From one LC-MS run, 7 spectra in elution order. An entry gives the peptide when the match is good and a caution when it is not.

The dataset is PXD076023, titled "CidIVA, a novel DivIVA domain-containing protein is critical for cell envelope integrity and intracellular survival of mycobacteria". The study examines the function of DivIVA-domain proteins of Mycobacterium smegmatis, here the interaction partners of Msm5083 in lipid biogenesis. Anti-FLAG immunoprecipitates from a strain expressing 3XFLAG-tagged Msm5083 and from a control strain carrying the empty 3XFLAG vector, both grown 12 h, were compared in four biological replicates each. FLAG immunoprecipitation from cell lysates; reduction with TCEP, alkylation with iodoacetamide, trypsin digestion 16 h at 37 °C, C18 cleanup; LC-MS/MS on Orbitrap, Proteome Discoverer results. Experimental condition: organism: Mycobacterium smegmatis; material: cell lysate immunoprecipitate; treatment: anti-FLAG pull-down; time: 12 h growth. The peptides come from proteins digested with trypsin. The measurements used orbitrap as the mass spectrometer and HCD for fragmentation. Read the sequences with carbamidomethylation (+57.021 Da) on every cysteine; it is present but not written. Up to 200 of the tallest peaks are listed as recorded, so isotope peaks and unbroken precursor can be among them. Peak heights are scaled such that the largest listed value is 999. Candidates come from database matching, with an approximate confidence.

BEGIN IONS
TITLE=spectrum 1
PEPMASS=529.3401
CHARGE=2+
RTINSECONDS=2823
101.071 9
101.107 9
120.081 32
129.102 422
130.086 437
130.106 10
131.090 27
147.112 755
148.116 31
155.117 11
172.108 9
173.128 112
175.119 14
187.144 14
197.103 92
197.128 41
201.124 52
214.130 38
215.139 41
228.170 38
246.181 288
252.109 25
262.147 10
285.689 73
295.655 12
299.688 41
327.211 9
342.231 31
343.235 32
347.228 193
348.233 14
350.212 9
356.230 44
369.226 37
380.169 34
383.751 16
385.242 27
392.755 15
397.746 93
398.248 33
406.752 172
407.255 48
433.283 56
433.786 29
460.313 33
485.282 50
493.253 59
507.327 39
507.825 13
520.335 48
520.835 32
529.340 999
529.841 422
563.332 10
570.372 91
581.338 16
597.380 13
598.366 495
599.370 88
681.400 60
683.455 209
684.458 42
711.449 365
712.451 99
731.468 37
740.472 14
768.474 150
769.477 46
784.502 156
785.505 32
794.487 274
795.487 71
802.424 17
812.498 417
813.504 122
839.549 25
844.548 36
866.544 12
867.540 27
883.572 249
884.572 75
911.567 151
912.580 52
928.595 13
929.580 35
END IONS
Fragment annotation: y1 (147.11); y2 (246.18); y3 (347.23); y4 (460.31); y7 (731.47); y8 (844.55); b2 (214.13); b3 (327.21); b5 (485.28); b6 (598.37); b6 2+ (299.69); b7 (711.45); b7 2+ (356.23); b8 (812.50); b8 2+ (406.75); b9 (911.57); y1-H2O (129.10); y1-NH3 (130.09); y2-H2O (228.17); b2-NH3 (197.10); b6-NH3 (581.34); b8-H2O (794.49); b8-H2O 2+ (397.75); a6 (570.37); a7 (683.46); a8 (784.50); a9 (883.57); prec-H2O 2+ (520.34); prec 2+ (529.34); TV-CO internal (173.13); LT-CO internal (187.14); LT-H2O internal (197.13); TV internal (201.12); LT internal (215.14); LTGL internal (385.24); immonium K (101.11); y1-H2O isotope (130.11); y1-NH3 isotope (131.09); y1 isotope (148.12); y3 isotope (348.23); b8-H2O 2+ isotope (398.25); b8 2+ isotope (407.26); prec-H2O 2+ isotope (520.84); prec 2+ isotope (529.84); b6 isotope (599.37); a7 isotope (684.46); b7 isotope (712.45); a8 isotope (785.51); b8-H2O isotope (795.49); b8 isotope (813.50); a9 isotope (884.57)
Top hit: GRLTGLITVK, probability 99%

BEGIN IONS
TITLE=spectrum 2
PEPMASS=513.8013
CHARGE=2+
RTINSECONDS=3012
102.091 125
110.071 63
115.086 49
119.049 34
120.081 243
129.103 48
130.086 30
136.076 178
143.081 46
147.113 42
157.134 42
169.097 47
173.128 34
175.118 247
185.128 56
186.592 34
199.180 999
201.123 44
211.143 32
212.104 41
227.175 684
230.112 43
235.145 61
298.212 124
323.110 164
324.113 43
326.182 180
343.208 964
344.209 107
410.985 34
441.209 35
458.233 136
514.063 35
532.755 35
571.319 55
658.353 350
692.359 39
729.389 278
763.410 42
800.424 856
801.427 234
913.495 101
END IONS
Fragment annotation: y1 (175.12); y3 (343.21); y4 (458.23); y5 (571.32); y6 (658.35); y7 (729.39); y8 (800.42); b2 (227.18); b3 (298.21); y3-NH3 (326.18); y4-NH3 (441.21); a2 (199.18); AA-CO internal (115.09); AA internal (143.08); LA-CO internal (157.13); PA internal (169.10); SI-CO internal (173.13); LA internal (185.13); SI internal (201.12); AAS-H2O internal (212.10); AAS internal (230.11); y3 isotope (344.21); y8 isotope (801.43)
Top hit: LLAASIDPAR, probability 99%

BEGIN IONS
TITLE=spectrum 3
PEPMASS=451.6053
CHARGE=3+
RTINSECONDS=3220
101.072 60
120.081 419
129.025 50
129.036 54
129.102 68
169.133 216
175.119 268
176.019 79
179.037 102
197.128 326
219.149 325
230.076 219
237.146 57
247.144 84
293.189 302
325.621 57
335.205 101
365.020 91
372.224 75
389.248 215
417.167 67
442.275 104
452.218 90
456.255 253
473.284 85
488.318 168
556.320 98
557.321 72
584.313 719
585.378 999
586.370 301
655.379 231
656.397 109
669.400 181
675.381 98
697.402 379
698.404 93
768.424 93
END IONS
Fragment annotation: y1 (175.12); y3 (389.25); y4 (488.32); y5 (585.38); y5 2+ (293.19); y6 (656.40); b4 (456.26); b5 (584.31); b6 (697.40); b7 (768.42); y3-NH3 (372.22); a5 (556.32); a6 (669.40); PV-CO internal (169.13); PV internal (197.13); immonium Q (101.07); a5 isotope (557.32); b6 isotope (698.40)
Top hit: IRADQLAPVITR, probability 99%

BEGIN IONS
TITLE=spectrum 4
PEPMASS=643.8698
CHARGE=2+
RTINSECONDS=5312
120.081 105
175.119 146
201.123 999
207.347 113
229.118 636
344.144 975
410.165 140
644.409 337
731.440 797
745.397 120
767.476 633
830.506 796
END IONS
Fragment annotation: y1 (175.12); y7 (731.44); y8 (830.51); b2 (229.12); b3 (344.14); a2 (201.12)
Top hit: DLDIVSGTVVLR, probability 90%

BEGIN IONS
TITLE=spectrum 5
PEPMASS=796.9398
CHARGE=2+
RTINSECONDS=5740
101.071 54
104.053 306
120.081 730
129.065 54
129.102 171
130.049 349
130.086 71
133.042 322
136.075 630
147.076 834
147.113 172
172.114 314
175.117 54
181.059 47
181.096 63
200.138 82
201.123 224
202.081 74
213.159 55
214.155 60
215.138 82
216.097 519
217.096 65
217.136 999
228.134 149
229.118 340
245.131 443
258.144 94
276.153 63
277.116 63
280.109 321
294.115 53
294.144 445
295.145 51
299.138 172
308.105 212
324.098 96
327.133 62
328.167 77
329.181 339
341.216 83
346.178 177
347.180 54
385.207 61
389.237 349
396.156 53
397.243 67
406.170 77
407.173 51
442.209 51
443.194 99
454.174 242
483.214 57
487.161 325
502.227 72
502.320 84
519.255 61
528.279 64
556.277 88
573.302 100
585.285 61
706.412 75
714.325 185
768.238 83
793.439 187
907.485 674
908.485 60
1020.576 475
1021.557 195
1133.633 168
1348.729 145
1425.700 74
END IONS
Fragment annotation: y1 (147.11); y2 (276.15); y3 (389.24); y4 (502.32); y6 (706.41); y7 (793.44); y8 (907.49); y9 (1020.58); y10 (1133.63); y12 (1348.73); b2 (245.13); b3 (346.18); b5 (573.30); y1-H2O (129.10); y1-NH3 (130.09); y2-H2O (258.14); b3-H2O (328.17); b4-H2O (442.21); b4-NH3 (443.19); b5-NH3 (556.28); a2 (217.14); LTN internal (329.18); NLI internal (341.22); NSGF internal (406.17); immonium M (104.05); immonium F (120.08); b3 isotope (347.18); y8 isotope (908.49)
Top hit: MLTNLINSGFILEK, probability 99%

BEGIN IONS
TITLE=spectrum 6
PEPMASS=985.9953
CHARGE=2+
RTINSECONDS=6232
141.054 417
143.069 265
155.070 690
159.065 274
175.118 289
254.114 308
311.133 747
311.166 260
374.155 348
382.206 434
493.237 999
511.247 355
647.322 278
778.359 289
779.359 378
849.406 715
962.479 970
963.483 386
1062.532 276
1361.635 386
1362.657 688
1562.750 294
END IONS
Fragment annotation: y1 (175.12); y6 (647.32); y7 (778.36); y8 (849.41); y9 (962.48); y13 (1361.64); b3 (254.11); b4 (311.13); b6 (511.25); b6-H2O (493.24); y9 isotope (963.48)
Top hit: (pyro)-QAAGVTVNDAVLAMCAGALR, probability 90%

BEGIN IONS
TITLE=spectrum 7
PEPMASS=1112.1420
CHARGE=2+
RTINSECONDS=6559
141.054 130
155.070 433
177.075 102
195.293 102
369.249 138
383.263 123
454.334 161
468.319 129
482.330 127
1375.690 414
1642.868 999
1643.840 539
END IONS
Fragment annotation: y15 (1642.87); b4 (383.26); b5 (482.33); LGVV internal (369.25)
Top hit: LLGVVVPGLPVQELDFTAISR, probability 60%